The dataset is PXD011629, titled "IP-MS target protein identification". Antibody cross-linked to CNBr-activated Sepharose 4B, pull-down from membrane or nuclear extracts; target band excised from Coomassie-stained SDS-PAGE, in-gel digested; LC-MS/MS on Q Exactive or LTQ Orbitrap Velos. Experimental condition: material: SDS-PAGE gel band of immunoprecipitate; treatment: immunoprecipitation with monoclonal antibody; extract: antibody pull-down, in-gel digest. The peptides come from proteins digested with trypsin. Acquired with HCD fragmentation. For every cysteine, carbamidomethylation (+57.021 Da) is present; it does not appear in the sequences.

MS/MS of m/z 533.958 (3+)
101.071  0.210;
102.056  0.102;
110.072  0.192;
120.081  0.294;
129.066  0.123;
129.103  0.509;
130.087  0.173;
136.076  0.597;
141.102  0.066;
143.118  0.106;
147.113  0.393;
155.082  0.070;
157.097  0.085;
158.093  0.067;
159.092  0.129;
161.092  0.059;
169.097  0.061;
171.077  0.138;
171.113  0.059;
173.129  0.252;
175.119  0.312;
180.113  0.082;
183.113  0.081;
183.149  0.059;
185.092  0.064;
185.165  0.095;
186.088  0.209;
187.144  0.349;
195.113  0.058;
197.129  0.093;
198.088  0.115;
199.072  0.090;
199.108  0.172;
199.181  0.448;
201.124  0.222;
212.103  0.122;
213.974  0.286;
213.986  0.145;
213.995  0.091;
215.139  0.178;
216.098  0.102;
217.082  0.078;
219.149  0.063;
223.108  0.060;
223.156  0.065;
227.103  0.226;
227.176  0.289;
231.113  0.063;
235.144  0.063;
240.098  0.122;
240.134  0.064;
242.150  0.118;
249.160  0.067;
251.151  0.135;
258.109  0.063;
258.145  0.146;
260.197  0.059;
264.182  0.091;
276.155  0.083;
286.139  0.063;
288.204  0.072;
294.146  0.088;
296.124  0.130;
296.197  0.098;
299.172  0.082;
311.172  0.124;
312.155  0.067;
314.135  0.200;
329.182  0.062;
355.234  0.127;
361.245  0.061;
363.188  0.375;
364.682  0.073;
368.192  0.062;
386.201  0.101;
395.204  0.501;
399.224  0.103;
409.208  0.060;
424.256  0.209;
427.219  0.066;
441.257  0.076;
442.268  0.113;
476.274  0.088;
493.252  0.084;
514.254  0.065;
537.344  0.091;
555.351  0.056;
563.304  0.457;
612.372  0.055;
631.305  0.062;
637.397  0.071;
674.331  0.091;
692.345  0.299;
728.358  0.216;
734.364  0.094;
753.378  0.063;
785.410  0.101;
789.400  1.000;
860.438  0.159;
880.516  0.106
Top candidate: LLQSIGQAPESISEK
Assignment confidence: near certain
Theoretical neutral mass: 1598.8516 Da
Source protein: NEDD8-activating enzyme E1 regulatory subunit (NAE1, Q13564)
Location: 364-378
Order taken from the database: none
Fragment matches:
| m/z | ion |
|---|---|
| 101.071 | imm. Q |
| 102.056 | imm. E |
| 129.103 | y(1)-18 |
| 130.087 | y(1)-17 |
| 147.113 | y(1) |
| 199.181 | a(2) |
| 227.176 | b(2) |
| 258.145 | y(2)-18 |
| 276.155 | y(2) |
| 296.124 | internal PES-18 |
| 299.172 | internal IGQ |
| 311.172 | internal LQS-18 |
| 314.135 | internal PES |
| 329.182 | internal LQS |
| 355.234 | b(3) |
| 363.188 | y(3) |
| 386.201 | y(7)-18^2 |
| 395.204 | y(7)^2 |
| 424.256 | b(4)-18 |
| 427.219 | internal PESI |
| 442.268 | b(4) |
| 476.274 | y(4) |
| 514.254 | y(10)-18^2 |
| 537.344 | b(5)-18 |
| 555.351 | b(5) |
| 563.304 | y(5) |
| 612.372 | b(6) |
| 674.331 | y(6)-18 |
| 692.345 | y(6) |
| 789.400 | y(7) |
| 860.438 | y(8) |